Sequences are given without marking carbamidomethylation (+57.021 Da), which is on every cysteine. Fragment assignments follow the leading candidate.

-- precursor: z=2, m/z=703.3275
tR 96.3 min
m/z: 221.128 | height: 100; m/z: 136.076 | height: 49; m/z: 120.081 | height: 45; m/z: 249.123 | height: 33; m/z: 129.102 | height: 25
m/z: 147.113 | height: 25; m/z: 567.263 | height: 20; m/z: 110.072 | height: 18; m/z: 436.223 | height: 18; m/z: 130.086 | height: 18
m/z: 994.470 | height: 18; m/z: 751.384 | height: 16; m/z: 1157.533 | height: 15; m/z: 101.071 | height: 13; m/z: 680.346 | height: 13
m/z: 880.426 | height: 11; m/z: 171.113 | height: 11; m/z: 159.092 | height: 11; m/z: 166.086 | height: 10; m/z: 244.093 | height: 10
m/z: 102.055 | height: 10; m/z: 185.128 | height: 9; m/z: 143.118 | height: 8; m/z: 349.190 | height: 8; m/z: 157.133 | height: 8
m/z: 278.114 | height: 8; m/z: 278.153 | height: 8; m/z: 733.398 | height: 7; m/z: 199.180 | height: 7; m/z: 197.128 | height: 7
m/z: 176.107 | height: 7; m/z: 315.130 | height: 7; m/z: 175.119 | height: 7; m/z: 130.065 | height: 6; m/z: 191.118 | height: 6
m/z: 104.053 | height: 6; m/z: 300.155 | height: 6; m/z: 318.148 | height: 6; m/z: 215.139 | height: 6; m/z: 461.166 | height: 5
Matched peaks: 221.13 a2, 136.08 immonium Y, 120.08 immonium F, 249.12 b2, 129.10 y1-H2O, 147.11 y1, 567.26 y5, 436.22 y4, 130.09 y1-NH3, 994.47 y9, 751.38 y7, 1157.53 y10, 680.35 y6, 880.43 y8, 244.09 internal NE, 102.06 immonium E, 185.13 internal AI, 349.19 y3, 157.13 internal AI-CO, 278.11 internal YN, 278.15 y2, 315.13 internal NEA, 104.05 immonium M
First choice: TFYNEAIMSAMK
Conf.: 0.99
Other contenders: nothing close
Chemical formula: C62H96N14O19S2 | Monoisotopic mass: 1404.6418 Da | Error: -0.9 ppm | Bond coverage: 10 of 11 | Organism: Dicentrarchus labrax | Order not fixed by the main ion series: T1-F2

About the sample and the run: Sample from Dicentrarchus labrax. Sample details: material: liver; time: 85 days of feeding. The digest was prepared with trypsin. What were the spectra measured on? Q Exactive.